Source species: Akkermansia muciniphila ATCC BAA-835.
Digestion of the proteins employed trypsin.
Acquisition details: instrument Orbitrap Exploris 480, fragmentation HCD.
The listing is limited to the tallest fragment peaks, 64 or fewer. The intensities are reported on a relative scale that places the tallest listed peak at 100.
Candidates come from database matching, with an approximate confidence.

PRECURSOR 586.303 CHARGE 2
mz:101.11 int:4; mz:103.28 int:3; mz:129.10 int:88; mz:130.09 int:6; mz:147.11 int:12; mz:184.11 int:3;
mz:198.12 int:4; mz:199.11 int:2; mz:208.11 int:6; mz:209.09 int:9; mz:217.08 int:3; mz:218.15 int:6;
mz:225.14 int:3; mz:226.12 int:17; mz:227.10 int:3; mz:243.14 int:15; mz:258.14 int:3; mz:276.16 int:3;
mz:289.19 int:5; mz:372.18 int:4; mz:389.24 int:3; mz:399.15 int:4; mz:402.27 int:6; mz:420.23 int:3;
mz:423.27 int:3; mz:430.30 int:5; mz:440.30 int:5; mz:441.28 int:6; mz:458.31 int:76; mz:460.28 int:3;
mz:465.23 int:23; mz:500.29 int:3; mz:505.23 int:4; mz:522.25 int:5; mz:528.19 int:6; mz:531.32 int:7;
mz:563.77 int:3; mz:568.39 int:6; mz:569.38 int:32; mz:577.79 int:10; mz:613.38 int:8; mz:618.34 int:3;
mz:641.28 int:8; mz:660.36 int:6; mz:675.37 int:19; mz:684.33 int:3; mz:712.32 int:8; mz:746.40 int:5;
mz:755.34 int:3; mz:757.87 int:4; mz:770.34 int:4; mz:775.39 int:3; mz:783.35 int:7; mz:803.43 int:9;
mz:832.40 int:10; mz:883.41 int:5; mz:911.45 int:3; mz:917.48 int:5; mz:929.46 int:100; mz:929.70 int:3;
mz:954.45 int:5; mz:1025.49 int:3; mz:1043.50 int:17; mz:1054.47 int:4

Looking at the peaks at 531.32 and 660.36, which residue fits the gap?
The step is 129.04; glutamate (E) has residue mass 129.04 and matches it.

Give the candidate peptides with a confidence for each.
KNPGDEELAAK
How sure: 99%
Alternative assignments: none

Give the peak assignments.
101.11 (a(1)), 129.10 (y(1)-H2O), 130.09 (y(1)-NH3), 147.11 (y(1)), 218.15 (y(2)), 225.14 (b(2)-H2O), 226.12 (b(2)-NH3), 243.14 (b(2)), 289.19 (y(3)), 399.15 (internal-PGDE), 402.27 (y(4)), 465.23 (y(9)++), 522.25 (y(10)++), 528.19 (internal-PGDEE), 531.32 (y(5)), 577.79 (p-NH3++), 641.28 (b(6)), 660.36 (y(6)), 770.34 (b(7)), 775.39 (y(7)), 832.40 (y(8)), 883.41 (b(8)), 911.45 (y(9)-H2O), 929.46 (y(9)), 954.45 (b(9)), 1025.49 (b(10)), 1043.50 (y(10))
Further peaks fit a co-eluting peptide: LKKQDPENGAGSAALEK (3+), giving 276.16 (y(2)), 389.24 (y(3)), 460.28 (y(4)), 618.34 (y(6)), 675.37 (y(7)), 746.40 (y(8)), 803.43 (y(9)), 917.48 (y(10))